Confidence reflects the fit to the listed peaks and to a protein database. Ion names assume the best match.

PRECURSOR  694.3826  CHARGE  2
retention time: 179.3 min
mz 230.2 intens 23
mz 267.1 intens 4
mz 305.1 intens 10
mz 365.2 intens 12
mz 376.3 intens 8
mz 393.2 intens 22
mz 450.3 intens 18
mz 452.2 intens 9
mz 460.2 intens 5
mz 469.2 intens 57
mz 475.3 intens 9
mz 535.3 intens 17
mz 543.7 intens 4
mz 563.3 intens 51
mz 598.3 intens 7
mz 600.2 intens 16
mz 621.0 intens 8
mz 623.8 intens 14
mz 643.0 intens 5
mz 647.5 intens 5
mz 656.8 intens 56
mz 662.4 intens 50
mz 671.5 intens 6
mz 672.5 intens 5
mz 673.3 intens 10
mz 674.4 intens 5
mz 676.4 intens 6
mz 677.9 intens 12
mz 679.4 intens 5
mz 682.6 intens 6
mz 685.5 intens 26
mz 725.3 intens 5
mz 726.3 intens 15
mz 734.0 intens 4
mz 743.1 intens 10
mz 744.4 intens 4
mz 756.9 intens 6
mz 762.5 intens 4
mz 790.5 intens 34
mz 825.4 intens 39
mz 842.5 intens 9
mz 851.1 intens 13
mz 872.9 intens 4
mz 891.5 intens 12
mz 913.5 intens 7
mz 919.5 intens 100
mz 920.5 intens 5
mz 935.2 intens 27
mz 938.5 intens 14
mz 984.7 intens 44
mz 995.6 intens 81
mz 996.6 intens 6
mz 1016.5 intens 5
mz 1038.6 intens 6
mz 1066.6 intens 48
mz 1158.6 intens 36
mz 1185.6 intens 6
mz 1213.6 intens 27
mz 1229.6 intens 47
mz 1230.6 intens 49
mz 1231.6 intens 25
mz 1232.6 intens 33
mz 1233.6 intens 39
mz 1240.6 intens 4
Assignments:
469.2 → y3
598.3 → y4
726.3 → y5
825.4 → y6
938.5 → y7
995.6 → y8
393.2 → b1
450.3 → b2
563.3 → b3
662.4 → b4
790.5 → b5
919.5 → b6
1066.6 → b7
1213.6 → b8
305.1 → y2-NH3
452.2 → y3-NH3
365.2 → a1
535.3 → a3
762.5 → a5
891.5 → a6
1038.6 → a7
1185.6 → a8
685.5 → precursor-H2O^2
996.6 → y8 iso1
Top candidate: [TMT6plex]-YGIVQEFFR (99%)
PTMs: a TMT 6/10/11-plex tag on the N-terminus; Cleavages seen: 8 of 8; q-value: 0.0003; Protein: Microtubule cross-linking factor 2 (MTCL2, O94964); Taxon: Homo sapiens; Precursor neutral mass: 1386.751 Da; Order taken from the database: none

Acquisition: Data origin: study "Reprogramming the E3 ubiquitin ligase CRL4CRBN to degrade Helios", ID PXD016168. The specimen is from Homo sapiens. The sample was digested using trypsin. Mass spectrometer Orbitrap Fusion Lumos, fragmentation CID. Fragment m/z values are accurate only to about 0.5.